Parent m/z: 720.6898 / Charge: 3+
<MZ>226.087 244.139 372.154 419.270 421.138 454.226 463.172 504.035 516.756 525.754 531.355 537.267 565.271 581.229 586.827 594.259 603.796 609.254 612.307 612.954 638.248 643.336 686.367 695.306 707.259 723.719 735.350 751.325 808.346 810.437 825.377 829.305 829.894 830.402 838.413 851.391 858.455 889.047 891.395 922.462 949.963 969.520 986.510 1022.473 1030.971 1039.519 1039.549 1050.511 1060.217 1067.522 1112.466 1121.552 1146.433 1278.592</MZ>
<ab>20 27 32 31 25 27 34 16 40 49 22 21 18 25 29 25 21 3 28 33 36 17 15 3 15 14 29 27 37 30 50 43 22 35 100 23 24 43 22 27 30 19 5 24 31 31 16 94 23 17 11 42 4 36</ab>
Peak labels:
| m/z | ion |
|---|---|
| 531.355 | y_5 |
| 922.462 | y_8 +DM(ox)E |
| 1050.511 | y_9 +Q |
| 525.754 | y_9++ |
| 1121.552 | y_10 +A |
| 838.413 | y_16++ |
| 825.377 | b_8 |
| 1039.519 | b_10 +LT |
| 858.455 | y_8-CH4SO |
| 516.756 | y_9-H2O++ |
| 829.894 | y_16-NH3++ |
| 565.271 | b_5-NH3 |
| 751.325 | b_7-NH3 |
| 808.346 | b_8-NH3 |
| 1022.473 | b_10-NH3 |
| 372.154 | int(EQN) |
| 830.402 | y_16-NH3++ M+1 |
Candidate sequences:
  IEQNPEGGLTAQDM(ox)EIAVTK, probability 0.90
Intensity explained: 44% | Bonds covered: 6 of 19 | Source protein: Uncharacterized protein (CHLRE_09g390604v5, A0A2K3DDJ6) | Position in protein: 221-240 | Precursor neutral mass: 2159.048 Da | Residues the ladder does not order: I1-N4, P5-G8, L9-T10, D13-E15, I16-K20

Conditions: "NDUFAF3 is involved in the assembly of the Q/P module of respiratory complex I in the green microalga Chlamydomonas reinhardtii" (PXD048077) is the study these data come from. Taxonomy: Chlamydomonas reinhardtii. The study asks how mitochondrial complex I, including the ferredoxin bridge and carbonic anhydrase domain, is assembled in Chlamydomonas reinhardtii, focusing on the assembly factor NDUFAF3. Mitochondria from a strain with C-terminally 3xFLAG-tagged NDUFAF3 were used for anti-FLAG immunoprecipitations, compared with wild-type mitochondria. Protein G immunoprecipitations with or without TYKY antibodies were also run, and interacting proteins were identified by mass spectrometry. The sample: material: purified mitochondria; extract: immunoprecipitation eluate. The digesting enzyme was trypsin. Spectrometer: Q Exactive.